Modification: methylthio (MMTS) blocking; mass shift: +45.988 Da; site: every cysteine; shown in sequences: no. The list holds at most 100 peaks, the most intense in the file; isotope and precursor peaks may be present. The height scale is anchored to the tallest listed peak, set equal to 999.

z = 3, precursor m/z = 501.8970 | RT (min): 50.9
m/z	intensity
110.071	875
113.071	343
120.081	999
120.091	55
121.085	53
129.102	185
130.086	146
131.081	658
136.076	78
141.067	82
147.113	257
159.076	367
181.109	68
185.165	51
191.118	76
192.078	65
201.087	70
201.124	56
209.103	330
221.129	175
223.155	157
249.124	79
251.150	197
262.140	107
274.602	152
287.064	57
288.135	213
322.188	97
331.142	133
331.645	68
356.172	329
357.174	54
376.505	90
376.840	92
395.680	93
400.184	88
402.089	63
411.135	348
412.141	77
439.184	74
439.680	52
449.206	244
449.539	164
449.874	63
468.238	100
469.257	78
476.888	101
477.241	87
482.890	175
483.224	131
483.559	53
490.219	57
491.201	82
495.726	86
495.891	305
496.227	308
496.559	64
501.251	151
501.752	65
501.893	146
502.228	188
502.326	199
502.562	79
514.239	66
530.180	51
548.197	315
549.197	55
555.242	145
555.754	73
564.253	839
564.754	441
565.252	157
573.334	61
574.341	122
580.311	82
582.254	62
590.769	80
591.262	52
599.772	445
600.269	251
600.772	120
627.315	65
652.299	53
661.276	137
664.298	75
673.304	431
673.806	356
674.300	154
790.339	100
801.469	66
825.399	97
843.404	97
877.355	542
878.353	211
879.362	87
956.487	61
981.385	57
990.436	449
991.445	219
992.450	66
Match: GTFAHLSELHCDK
Match confidence: 99%
Chemical formula: C64H98N18O20S2 | Calculated monoisotopic mass: 1502.6646 Da | Error: +3.0 ppm | Matched intensity: 84% | Cleavages seen: 11 of 12
Explained peaks:
147.113  y1
262.140  y2
411.135  y3
548.197  y4
274.602  y4(2+)
661.276  y5
331.142  y5(2+)
877.355  y7
439.184  y7(2+)
990.436  y8
495.726  y8(2+)
564.253  y9(2+)
599.772  y10(2+)
400.184  y10(3+)
673.304  y11(2+)
449.206  y11(3+)
482.890  y12(3+)
159.076  b2
514.239  b5
627.315  b6
843.404  b8
956.487  b9
129.102  y1-H2O
130.086  y1-NH3
530.180  y4-H2O
555.242  y9-H2O(2+)
590.769  y10-H2O(2+)
591.262  y10-NH3(2+)
664.298  y11-H2O(2+)
141.067  b2-H2O
288.135  b3-H2O
825.399  b8-H2O
131.081  a2
495.891  p-H2O(3+)
496.227  p-NH3(3+)
501.893  p(3+)
181.109  int AH-CO
201.124  int LS
209.103  int AH
221.129  int TF-CO
223.155  int HL-CO
249.124  int TF
251.150  int HL
287.064  int HC
322.188  int AHL
356.172  int FAH
402.089  int HCD
469.257  int FAHL
110.071  imm(H)
120.081  imm(F)
121.085  imm(F)+i
331.645  y5(2+)+i
357.174  int FAH+i
412.141  y3+i
449.539  y11(3+)+i
449.874  y11(3+)+2i
483.224  y12(3+)+i
483.559  y12(3+)+2i
496.559  p-NH3(3+)+i
502.228  p(3+)+i
502.562  p(3+)+2i
549.197  y4+i
564.754  y9(2+)+i
565.252  y9(2+)+2i
600.269  y10(2+)+i
600.772  y10(2+)+2i
673.806  y11(2+)+i
878.353  y7+i
879.362  y7+2i
991.445  y8+i
992.450  y8+2i

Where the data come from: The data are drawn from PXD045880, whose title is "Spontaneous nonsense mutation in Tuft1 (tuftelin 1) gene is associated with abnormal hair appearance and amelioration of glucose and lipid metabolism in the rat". Species sampled: Rattus norvegicus. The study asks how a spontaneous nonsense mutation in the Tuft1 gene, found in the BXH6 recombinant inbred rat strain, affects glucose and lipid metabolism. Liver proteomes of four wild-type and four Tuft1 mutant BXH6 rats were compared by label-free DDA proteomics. The sample: strain: BXH6 recombinant inbred; material: liver; genotype: Tuft1 nonsense mutant. The protease here was trypsin. The instrument was Orbitrap Exploris 480, and the fragmentation method was HCD.